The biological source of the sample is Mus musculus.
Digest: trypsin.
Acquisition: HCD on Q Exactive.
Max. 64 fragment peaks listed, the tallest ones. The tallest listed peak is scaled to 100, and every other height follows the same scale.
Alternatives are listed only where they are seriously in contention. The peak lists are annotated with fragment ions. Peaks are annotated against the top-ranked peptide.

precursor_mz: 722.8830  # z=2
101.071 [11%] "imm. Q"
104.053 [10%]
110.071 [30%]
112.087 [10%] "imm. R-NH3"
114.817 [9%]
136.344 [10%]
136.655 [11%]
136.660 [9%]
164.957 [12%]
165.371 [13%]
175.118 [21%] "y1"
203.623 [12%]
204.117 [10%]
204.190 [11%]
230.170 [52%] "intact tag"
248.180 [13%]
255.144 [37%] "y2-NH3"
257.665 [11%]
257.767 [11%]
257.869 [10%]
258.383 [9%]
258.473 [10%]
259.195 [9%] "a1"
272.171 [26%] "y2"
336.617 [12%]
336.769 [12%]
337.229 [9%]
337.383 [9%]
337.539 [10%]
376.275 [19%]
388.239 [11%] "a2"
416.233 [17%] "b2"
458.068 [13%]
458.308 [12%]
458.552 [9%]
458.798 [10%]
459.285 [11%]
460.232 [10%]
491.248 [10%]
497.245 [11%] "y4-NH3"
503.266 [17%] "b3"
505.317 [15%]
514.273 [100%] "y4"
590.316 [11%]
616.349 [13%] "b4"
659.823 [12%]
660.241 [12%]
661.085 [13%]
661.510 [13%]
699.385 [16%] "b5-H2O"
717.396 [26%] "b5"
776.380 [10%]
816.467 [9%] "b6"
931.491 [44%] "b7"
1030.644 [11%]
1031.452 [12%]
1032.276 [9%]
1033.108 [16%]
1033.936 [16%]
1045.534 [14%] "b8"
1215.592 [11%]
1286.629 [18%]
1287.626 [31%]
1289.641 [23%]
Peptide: [+229.1629]-GESLTVDNQPR, probability 99%
Modified residues: a TMT 6/10/11-plex tag on the N-terminus | Elemental formula: C57[13C]4H102N17[15N]O22 | Calculated mass: 1443.7521 Da | Matched intensity: 43% | Cleavages seen: 9 of 10 | Source protein: Exocyst complex component 4 (Exoc4, O35382)